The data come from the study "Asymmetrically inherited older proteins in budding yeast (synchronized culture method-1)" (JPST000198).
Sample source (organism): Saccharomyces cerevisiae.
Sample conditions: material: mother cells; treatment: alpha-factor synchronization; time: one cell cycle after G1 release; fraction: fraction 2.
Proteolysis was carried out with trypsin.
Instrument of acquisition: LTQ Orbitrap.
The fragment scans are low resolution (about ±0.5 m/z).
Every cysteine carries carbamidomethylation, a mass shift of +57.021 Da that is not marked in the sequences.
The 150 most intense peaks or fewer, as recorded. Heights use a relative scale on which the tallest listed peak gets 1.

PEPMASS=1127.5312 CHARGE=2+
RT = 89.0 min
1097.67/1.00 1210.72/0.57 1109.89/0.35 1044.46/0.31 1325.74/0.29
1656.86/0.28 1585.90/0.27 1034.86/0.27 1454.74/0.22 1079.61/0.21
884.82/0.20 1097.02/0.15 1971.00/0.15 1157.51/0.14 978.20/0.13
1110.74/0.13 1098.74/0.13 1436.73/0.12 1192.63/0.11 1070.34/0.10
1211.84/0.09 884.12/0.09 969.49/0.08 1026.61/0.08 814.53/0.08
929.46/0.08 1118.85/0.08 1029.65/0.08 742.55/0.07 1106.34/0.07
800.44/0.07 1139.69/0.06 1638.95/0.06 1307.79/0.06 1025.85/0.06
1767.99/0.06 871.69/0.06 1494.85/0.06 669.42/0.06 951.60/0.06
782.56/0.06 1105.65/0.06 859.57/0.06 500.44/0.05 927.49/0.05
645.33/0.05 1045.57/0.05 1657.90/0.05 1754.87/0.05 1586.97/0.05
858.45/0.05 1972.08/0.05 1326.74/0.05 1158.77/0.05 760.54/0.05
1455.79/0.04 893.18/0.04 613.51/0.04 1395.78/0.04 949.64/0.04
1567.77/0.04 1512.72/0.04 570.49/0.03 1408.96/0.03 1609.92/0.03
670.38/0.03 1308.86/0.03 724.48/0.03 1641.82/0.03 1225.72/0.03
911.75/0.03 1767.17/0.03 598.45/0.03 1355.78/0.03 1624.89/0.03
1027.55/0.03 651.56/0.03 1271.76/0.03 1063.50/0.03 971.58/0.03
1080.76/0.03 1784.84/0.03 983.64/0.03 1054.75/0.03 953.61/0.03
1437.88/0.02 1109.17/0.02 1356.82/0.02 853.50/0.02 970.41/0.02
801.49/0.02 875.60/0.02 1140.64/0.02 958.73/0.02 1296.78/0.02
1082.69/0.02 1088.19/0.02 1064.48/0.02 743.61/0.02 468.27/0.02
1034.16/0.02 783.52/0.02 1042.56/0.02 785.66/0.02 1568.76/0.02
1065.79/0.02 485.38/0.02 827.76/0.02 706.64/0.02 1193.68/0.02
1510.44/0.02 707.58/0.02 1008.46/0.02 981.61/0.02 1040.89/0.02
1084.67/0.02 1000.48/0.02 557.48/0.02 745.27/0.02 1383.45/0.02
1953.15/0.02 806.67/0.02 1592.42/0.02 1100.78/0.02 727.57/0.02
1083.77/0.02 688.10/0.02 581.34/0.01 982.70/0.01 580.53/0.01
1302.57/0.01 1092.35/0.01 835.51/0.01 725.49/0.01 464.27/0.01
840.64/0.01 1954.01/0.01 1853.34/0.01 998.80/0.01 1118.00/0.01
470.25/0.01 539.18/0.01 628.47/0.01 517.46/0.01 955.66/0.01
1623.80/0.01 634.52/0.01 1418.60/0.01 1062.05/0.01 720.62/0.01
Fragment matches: 500.44 is y4, 570.49 is a6, 598.45 is b6, 613.51 is y5, 651.56 is b7-H2O, 669.42 is b7, 670.38 is b7 iso1, 724.48 is y6-H2O, 742.55 is y6, 743.61 is y6 iso1, 782.56 is b8-H2O, 800.44 is b8, 801.49 is b8 iso1, 853.50 is y7-H2O, 884.12 is y15-H2O^2, 929.46 is b9, 949.64 is y16^2, 978.20 is y17^2, 1026.61 is b10-H2O, 1034.86 is y18^2, 1044.46 is b10, 1045.57 is b10 iso1, 1079.61 is y9-H2O, 1080.76 is y9-H2O iso1, 1097.67 is y9, 1098.74 is y9 iso1, 1139.69 is b11-H2O, 1157.51 is b11, 1192.63 is y10-H2O, 1210.72 is y10, 1211.84 is y10 iso1, 1307.79 is y11-H2O, 1308.86 is y11-H2O iso1, 1325.74 is y11, 1326.74 is y11 iso1, 1355.78 is a13, 1436.73 is y12-H2O, 1437.88 is y12-H2O iso1, 1454.74 is y12, 1455.79 is y12 iso1, 1494.85 is b14-H2O, 1512.72 is b14, 1567.77 is y13-H2O, 1585.90 is y13, 1586.97 is y13 iso1, 1624.89 is b15-NH3, 1641.82 is b15, 1656.86 is y14, 1657.90 is y14 iso1, 1754.87 is b16, 1784.84 is y15, 1971.00 is b18, 1972.08 is b18 iso1
Best match: GELGLQAMEDLPEEEITDHK (0.99)
Modifications: none
Theoretical neutral mass: 2253.0471 Da
Cleavages seen: 14 of 19
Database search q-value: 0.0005
Protein: IML2-like protein YKR018C (YKR018C, P36114)
Taxon: Saccharomyces cerevisiae
Order taken from the database: G1-E2, P12-E14, T17-D18, H19-K20